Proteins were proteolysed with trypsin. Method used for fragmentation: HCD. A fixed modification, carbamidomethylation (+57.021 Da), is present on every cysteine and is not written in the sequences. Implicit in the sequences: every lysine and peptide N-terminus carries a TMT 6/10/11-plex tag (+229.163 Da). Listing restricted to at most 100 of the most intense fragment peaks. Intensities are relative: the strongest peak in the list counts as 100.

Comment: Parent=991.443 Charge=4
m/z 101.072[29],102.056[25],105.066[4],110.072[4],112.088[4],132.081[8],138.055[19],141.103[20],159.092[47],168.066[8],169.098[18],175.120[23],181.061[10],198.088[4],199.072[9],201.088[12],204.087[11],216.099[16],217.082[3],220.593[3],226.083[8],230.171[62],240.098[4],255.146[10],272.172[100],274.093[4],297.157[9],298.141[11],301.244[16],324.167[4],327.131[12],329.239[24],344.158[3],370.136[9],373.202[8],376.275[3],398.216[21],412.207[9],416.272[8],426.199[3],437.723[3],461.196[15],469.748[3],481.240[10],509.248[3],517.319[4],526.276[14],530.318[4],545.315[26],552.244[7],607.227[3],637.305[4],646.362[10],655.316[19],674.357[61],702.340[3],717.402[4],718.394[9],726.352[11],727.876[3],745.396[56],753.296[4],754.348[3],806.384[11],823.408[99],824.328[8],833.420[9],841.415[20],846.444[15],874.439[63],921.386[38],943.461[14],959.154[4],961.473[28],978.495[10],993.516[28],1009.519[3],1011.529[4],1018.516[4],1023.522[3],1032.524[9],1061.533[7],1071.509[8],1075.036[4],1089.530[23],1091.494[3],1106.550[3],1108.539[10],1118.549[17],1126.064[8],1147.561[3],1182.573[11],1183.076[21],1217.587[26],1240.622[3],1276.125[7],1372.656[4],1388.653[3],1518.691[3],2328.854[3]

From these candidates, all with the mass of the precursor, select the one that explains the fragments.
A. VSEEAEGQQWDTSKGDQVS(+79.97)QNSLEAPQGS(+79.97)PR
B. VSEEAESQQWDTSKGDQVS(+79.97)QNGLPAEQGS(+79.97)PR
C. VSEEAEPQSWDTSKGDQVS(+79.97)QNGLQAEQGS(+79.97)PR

Select B (VSEEAESQQWDTSKGDQVS(+79.97)QNGLPAEQGS(+79.97)PR).

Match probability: 90%
Marked peaks: 101.07: imm(Q); 102.06: imm(E); 112.09: imm(R-NH3); 141.10: PA-CO internal; 159.09: imm(W); 169.10: PA internal; 175.12: y1; 198.09: SQ-H2O internal; 199.07: SE-H2O internal; 201.09: EA internal; 216.10: SQ internal; 217.08: SE internal; 230.17: whole tag; 255.15: y2-NH3; 272.17: y2; 298.14: PAE internal; 301.24: a1; 329.24: b1; 344.16: SQQ internal; 398.22: y4-H3PO4; 412.21: y8-H3PO4++; 416.27: b2; 426.20: PAEQ internal; 461.20: y8++; 517.32: a3; 526.28: y5-H3PO4; 530.32: KGD internal; 545.32: b3; 607.23: y5-NH3; 646.36: a4; 655.32: y6-H3PO4; 674.36: b4; 717.40: a5; 726.35: y7-H3PO4; 745.40: b5; 753.30: y6; 823.41: y8-H3PO4; 824.33: y7; 846.44: a6; 874.44: b6; 921.39: y8; 943.46: b7-H2O; 961.47: b7; 993.52: y10-H3PO4; 1023.52: b14-H2O++; 1032.52: b14++; 1061.53: a8; 1089.53: b8; 1091.49: y10; 1118.55: b16++; 1182.57: b17++; 1183.08: b17++ isotope; 1217.59: b9; 1388.65: y23-H3PO4++; 1518.69: b11